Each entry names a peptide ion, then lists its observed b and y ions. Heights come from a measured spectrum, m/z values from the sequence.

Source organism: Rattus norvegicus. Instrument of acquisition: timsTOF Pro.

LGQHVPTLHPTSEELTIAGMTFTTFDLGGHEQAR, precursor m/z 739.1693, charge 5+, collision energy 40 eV
299.171,674 [b3]
434.225,553 [y8++]
436.230,530 [b4]
503.257,431 [y4]
535.299,265 [b5]
540.801,810 [b10++]
565.273,931 [y10++]
615.797,530 [y11++]
632.352,741 [b6]
634.841,424 [b12++]
640.316,325 [y5]
666.321,999 [y12++]
697.338,257 [y6]
739.855,848 [y13++]
754.359,325 [y7]
763.884,704 [b14++]
790.379,507 [y14++]
820.426,492 [b15++]
867.443,462 [y8]
870.949,462 [b16++]
919.928,855 [y17++]
963.010,575 [b18++]
982.470,530 [y9]
983.542,250 [b9]
991.521,333 [b19++]
1129.538,363 [y10]
1181.643,235 [b11]
1230.586,257 [y11]
1331.634,174 [y12]
1579.750,340 [y14]

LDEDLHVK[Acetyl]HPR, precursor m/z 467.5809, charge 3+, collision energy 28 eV
272.172,358 [y2]
339.706,284 [y5++]
358.161,182 [b3]
408.235,827 [y6++]
409.231,656 [y3]
464.777,312 [y7++]
473.188,67 [b4]
522.291,42 [y8++]
579.336,564 [y4]
586.812,579 [y9++]
644.326,999 [y10++]
678.405,803 [y5]
815.464,480 [y6]
928.548,154 [y7]
992.505,81 [b8]
1043.574,365 [y8]

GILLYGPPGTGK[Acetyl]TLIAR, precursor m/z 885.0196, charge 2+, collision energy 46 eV
246.156,406 [y2]
284.197,999 [b3]
359.240,291 [y3]
397.281,666 [b4]
472.324,151 [y4]
560.344,333 [b5]
573.372,250 [y5]
617.366,307 [b6]
714.419,380 [b7]
743.477,104 [y6]
800.499,645 [y7]
811.471,291 [b8]
901.547,166 [y8]
958.568,260 [y9]
969.540,307 [b10]
1026.562,302 [b11]
1055.621,323 [y10]
1152.674,312 [y11]
1209.695,723 [y12]
1372.758,338 [y13]
1485.842,47 [y14]

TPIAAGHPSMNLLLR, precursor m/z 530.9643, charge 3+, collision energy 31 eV
312.192,265 [b3]
383.229,331 [b4]
401.287,243 [y3]
416.719,248 [b9++]
454.266,117 [b5]
472.273,228 [y8++]
514.371,234 [y4]
539.261,183 [b11++]
540.803,460 [y9++]
569.313,254 [y10++]
604.832,668 [y11++]
628.414,251 [y5]
640.351,634 [y12++]
648.346,163 [b7]
696.893,925 [y13++]
745.399,214 [b8]
745.419,223 [y14++]
759.455,120 [y6]
846.487,31 [y7]
943.539,999 [y8]
1080.598,200 [y9]
1137.620,274 [y10]

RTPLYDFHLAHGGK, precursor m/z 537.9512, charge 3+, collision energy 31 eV
258.156,36 [b2]
261.156,98 [y3]
360.201,157 [y7++]
373.695,144 [b6++]
398.215,155 [y4]
433.735,211 [y8++]
468.293,323 [b4]
469.252,355 [y5]
491.249,106 [y9++]
515.759,385 [b8++]
572.301,141 [b9++]
582.336,810 [y6]
607.819,147 [b10++]
629.322,103 [y11++]
631.356,139 [b5]
676.349,160 [b11++]
677.849,95 [y12++]
704.860,79 [b12++]
719.395,271 [y7]
728.373,101 [y13++]
733.370,125 [b13++]
746.383,999 [b6]
866.463,168 [y8]
893.452,574 [b7]
981.490,79 [y9]
1030.510,95 [b8]
1143.595,86 [b9]
1144.553,39 [y10]
1214.632,29 [b10]
1257.637,59 [y11]
1354.690,13 [y12]

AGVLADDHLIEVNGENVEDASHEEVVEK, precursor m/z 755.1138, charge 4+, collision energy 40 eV
228.134,457 [b3]
276.155,535 [y2]
341.218,549 [b4]
375.224,228 [y3]
412.255,185 [b5]
435.222,464 [y7++]
474.292,528 [y4]
478.738,699 [y8++]
514.256,578 [y9++]
571.770,814 [y10++]
603.335,428 [y5]
636.291,457 [y11++]
685.825,999 [y12++]
732.377,392 [y6]
742.847,221 [y13++]
779.368,143 [b8]
807.368,428 [y14++]
824.402,350 [b16++]
835.879,442 [y15++]
869.436,300 [y7]
892.452,885 [b9]
892.900,585 [y16++]
942.435,542 [y17++]
956.468,706 [y8]
1005.536,293 [b10]
1006.956,428 [y18++]
1027.505,150 [y9]
1063.498,564 [y19++]
1120.040,378 [y20++]
1134.579,342 [b11]
1142.532,485 [y10]
1143.535,528 [b22++]
1233.647,171 [b12]
1271.575,171 [y11]
1272.578,136 [b24++]
1303.596,378 [y23++]

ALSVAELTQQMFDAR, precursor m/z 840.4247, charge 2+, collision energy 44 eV
272.160,425 [b3]
361.183,999 [y3]
442.266,244 [b5]
508.251,452 [y4]
571.309,303 [b6]
639.292,260 [y5]
684.393,335 [b7]
767.350,303 [y6]
895.409,696 [y7]
996.457,287 [y8]
1109.541,377 [y9]
1238.583,287 [y10]
1309.620,250 [y11]
1408.689,96 [y12]
1434.693,154 [b13]

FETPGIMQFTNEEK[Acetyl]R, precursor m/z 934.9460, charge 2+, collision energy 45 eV
277.118,944 [b2]
345.224,445 [y2]
378.166,736 [b3]
474.267,527 [y3]
532.240,781 [b5]
603.310,581 [y4]
645.324,763 [b6]
717.353,536 [y5]
776.365,999 [b7]
818.400,454 [y6]
904.423,400 [b8]
965.469,754 [y7]
1051.492,963 [b9]
1093.527,681 [y8]
1152.539,500 [b10]
1224.568,381 [y9]
1266.582,618 [b11]
1337.652,454 [y10]
1394.673,300 [y11]
1491.726,291 [y12]

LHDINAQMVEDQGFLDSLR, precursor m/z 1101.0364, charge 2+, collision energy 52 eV
251.150,411 [b2]
366.177,300 [b3]
479.261,646 [b4]
490.262,209 [y4]
593.304,999 [b5]
603.346,685 [y5]
664.341,575 [b6]
750.414,424 [y6]
792.400,242 [b7]
807.436,771 [y7]
923.440,509 [b8]
935.495,548 [y8]
1022.509,202 [b9]
1050.521,268 [y9]
1179.564,242 [y10]
1278.632,353 [y11]
1394.637,411 [b12]
1409.673,65 [y12]
1608.769,157 [y14]

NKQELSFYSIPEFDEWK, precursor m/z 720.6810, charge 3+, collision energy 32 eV
350.685,768 [b6++]
475.716,683 [y7++]
657.306,999 [y10++]
700.362,401 [b6]
730.840,632 [y11++]
847.431,77 [b7]
853.373,290 [y6]
950.425,751 [y7]
1063.510,265 [y8]
1097.526,239 [b9]
1210.610,350 [b10]

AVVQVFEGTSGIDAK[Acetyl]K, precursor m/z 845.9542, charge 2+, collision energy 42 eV
270.181,381 [b3]
317.218,331 [y2]
388.255,272 [y3]
398.240,999 [b4]
497.308,536 [b5]
503.282,304 [y4]
616.366,254 [y5]
644.377,286 [b6]
673.388,431 [y6]
760.420,490 [y7]
773.419,272 [b7]
830.441,295 [b8]
861.468,254 [y8]
918.489,368 [y9]
931.488,390 [b9]
1018.520,45 [b10]
1047.532,277 [y10]
1188.626,223 [b12]
1194.600,295 [y11]
1293.668,195 [y12]
1421.727,277 [y13]

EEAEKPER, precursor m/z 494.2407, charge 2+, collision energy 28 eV
259.092,751 [b2]
459.172,871 [b4]
529.309,583 [y4]
587.267,647 [b5]
658.352,496 [y5]
684.320,503 [b6]
729.389,719 [y6]
858.432,999 [y7]

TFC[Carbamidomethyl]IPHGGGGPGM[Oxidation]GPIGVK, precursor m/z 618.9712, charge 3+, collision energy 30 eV
249.123,877 [b2]
436.239,820 [y9++]
570.361,556 [y6]
618.811,490 [y14++]
619.291,707 [b5]
667.338,980 [y15++]
723.880,999 [y16++]
774.418,631 [y8]
803.895,744 [y17++]
871.471,396 [y9]
1099.557,396 [y13]
1342.567,179 [b14]

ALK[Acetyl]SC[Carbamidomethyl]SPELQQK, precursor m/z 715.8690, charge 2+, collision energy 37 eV
275.171,953 [y2]
355.234,607 [b3]
403.230,469 [y3]
442.266,907 [b4]
516.314,830 [y4]
602.297,469 [b5]
645.357,546 [y5]
689.329,768 [b6]
742.409,999 [y6]
829.441,776 [y7]
915.424,330 [b8]
989.472,645 [y8]
1028.508,284 [b9]
1076.504,461 [y9]
1246.610,392 [y10]